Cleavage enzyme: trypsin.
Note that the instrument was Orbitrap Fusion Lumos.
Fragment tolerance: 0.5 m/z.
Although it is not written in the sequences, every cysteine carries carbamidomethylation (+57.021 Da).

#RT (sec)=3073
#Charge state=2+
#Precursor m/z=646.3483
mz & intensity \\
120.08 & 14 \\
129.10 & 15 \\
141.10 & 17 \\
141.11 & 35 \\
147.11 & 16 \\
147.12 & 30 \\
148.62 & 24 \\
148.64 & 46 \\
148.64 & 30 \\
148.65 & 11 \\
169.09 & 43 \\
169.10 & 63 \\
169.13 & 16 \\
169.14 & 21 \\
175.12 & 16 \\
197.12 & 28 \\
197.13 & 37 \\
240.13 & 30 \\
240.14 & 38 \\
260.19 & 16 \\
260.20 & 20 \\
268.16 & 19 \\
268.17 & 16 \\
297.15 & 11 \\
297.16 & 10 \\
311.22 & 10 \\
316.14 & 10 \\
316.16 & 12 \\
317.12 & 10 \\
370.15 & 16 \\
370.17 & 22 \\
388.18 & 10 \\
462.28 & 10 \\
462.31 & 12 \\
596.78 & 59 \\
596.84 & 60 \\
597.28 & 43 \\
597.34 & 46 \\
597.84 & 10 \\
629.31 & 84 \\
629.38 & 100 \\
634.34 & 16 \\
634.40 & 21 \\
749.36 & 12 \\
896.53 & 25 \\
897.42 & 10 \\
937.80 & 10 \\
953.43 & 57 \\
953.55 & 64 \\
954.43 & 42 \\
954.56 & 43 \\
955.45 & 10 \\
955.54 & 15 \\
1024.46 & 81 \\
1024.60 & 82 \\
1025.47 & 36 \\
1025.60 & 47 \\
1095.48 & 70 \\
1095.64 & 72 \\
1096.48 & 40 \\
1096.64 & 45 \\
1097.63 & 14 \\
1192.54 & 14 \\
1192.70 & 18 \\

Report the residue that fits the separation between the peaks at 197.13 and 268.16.
Taking the difference yields 71.03, in agreement with alanine (A), residue mass 71.04.

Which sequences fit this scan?
VPAAGFDATTTLK
Certainty: confident, 99%

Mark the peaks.
147.12: y1
260.20: y2
462.31: y4
634.40: y6
749.36: y7
896.53: y8
953.55: y9
1024.60: y10
1095.64: y11
1192.70: y12
596.84: y12 2+
197.13: b2
268.16: b3
129.10: y1-H2O
169.10: a2
240.14: a3
311.22: a4
120.08: Imm-F
897.42: y8 M+1
954.43: y9 M+1
1025.47: y10 M+1
1096.48: y11 M+1

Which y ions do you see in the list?
y1, y2, y4, y6, y7, y8, y9, y10, y11 and y12.

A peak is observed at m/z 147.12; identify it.
The peak at m/z 147.12 is assigned to y1, which represents the last residue (K), charge 1+.